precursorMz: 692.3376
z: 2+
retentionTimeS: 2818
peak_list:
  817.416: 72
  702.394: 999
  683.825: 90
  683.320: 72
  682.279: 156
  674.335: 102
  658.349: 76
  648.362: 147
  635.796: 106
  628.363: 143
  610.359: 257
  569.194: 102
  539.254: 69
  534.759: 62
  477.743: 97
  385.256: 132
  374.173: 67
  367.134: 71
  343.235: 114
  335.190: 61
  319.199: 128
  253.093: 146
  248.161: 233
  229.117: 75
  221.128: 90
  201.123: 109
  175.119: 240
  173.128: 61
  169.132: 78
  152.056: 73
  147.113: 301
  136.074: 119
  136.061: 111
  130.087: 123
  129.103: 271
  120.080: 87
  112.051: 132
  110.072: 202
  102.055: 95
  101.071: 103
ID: ISDNHDPGYPIR (almost certain)
Molecular formula: C60H90N18O20
Calculated mass: 1382.6579 Da
Intensity explained: 46%
Backbone bonds with an ion: 8 of 11
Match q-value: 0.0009
Measured neutral mass: 1382.661 Da
Order not fixed by the main ion series: P7-Y9, P10-I11
Peak annotations: y1 at 175.119 | y3 at 385.256 | y6 at 702.394 | y7 at 817.416 | y8^2 at 477.743 | y9^2 at 534.759 | y11^2 at 635.796 | b2 at 201.123 | b6 at 682.279 | a2 at 173.128 | p-NH3^2 at 683.825 | HD internal at 253.093 | DNH internal at 367.134 | Imm-H at 110.072 | Imm-Y at 136.074

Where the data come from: The study covers Caenorhabditis elegans and Homo sapiens. Digested with trypsin. Mass spectrometer: Q Exactive HF. Fragmentation method: HCD.